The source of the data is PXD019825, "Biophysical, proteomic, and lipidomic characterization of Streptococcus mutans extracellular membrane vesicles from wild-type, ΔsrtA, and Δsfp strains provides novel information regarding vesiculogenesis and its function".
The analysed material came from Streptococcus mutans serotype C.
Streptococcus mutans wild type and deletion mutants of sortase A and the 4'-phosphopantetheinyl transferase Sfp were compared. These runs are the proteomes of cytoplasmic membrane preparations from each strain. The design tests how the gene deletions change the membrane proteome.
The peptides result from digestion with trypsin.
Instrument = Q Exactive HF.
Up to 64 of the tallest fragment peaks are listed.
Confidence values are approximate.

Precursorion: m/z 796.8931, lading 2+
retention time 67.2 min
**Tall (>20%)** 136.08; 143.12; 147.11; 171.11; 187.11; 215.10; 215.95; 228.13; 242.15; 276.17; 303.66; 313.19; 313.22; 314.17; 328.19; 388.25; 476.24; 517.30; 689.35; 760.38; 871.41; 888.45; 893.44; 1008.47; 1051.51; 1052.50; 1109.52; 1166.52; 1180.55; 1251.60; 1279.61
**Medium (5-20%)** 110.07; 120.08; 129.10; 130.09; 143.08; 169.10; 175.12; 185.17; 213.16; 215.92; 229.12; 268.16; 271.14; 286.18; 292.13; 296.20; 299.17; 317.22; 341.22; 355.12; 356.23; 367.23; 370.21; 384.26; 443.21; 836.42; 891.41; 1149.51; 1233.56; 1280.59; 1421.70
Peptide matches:
1. VDVLDYQAGDEAGIK (prob. 0.99)
Modified residues: none
Molecular formula: C69H109N17O26
Theoretical neutral mass: 1591.7730 Da
Precursor error: -0.8 ppm
Cleavages seen: 11 of 14
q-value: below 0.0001
Source protein: Peptide chain release factor 2 (prfB, A0AAX1K595)
Location: 160-174
Precursor neutral mass: 1591.772 Da
Fragment assignments:
1166.52	y(11)
760.38	y(8)
215.10	b(2)
314.17	b(3)
689.35	y(7)
1051.51	y(10)
1279.61	y(12)
871.41	y(9)-17
388.25	y(4)
328.19	internal DVL
517.30	y(5)
888.45	y(9)
187.11	a(2)
136.08	Y immonium
242.15	internal AGI
147.11	y(1)
286.18	a(3)
317.22	y(3)
443.21	internal DVLD
129.10	y(1)-18
1149.51	y(11)-17
130.09	y(1)-17